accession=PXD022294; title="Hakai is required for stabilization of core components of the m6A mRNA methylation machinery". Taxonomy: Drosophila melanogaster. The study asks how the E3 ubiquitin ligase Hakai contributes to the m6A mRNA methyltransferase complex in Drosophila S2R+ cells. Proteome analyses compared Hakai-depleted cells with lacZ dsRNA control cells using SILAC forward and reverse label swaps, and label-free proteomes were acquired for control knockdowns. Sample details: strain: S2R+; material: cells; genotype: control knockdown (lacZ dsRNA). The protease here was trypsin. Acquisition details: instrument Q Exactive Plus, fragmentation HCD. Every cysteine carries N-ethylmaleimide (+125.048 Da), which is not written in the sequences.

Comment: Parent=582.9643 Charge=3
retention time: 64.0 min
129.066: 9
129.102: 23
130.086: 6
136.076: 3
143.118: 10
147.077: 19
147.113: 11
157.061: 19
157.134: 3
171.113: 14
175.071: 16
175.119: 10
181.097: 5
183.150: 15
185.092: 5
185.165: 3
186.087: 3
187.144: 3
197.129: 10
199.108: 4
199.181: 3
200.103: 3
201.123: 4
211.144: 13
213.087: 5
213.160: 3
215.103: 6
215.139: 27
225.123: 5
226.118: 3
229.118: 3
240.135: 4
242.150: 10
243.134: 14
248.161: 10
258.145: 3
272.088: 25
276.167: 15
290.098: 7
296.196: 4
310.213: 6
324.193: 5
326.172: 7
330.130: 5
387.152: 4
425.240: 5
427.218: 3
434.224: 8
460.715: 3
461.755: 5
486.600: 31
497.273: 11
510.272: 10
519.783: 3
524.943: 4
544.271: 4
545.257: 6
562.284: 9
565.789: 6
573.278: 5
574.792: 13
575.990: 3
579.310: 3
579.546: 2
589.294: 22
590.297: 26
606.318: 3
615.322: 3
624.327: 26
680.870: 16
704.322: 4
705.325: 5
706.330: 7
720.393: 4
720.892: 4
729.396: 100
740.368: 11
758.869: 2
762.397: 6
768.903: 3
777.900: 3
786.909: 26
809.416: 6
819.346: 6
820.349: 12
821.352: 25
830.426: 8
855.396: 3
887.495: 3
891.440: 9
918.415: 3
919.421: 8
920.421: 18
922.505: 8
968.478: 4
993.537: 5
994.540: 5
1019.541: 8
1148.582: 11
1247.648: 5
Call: SSDPIVEKETVQGETK
Conf.: high
Modifications: none | Precursor error: +1.6 ppm | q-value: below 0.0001 | Protein's organism: Drosophila melanogaster
Matched peaks: y1+ 147.113, y2+ 248.161, y4+ 434.224, y5+ 562.284, y7+ 762.397, y8+ 891.440, y9+ 1019.541, y9++ 510.272, y10+ 1148.582, y10++ 574.792, y11+ 1247.648, y11++ 624.327, y12++ 680.870, y13++ 729.396, y13+++ 486.600, y14++ 786.909, y14+++ 524.943, y15++ 830.426, b2+ 175.071, b3+ 290.098, b4+ 387.152, y1-H2O+ 129.102, y1-NH3+ 130.086, y5-H2O+ 544.271, y5-NH3+ 545.257, y10-H2O++ 565.789, y11-H2O++ 615.322, y13-H2O++ 720.393, y14-H2O++ 777.900, b2-H2O+ 157.061, b3-H2O+ 272.088, a2+ 147.077, int. PI-CO 183.150, int. DP-CO 185.092, int. IV-CO 185.165, int. QG 186.087, int. TV 201.123, int. PI 211.144, int. DP 213.087, int. IV 213.160, int. VE 229.118, int. EK-H2O 240.135, int. EK 258.145, int. PIV 310.213, int. DPI 326.172, int. DPIV 425.240, y13-H2O++ isotope 720.892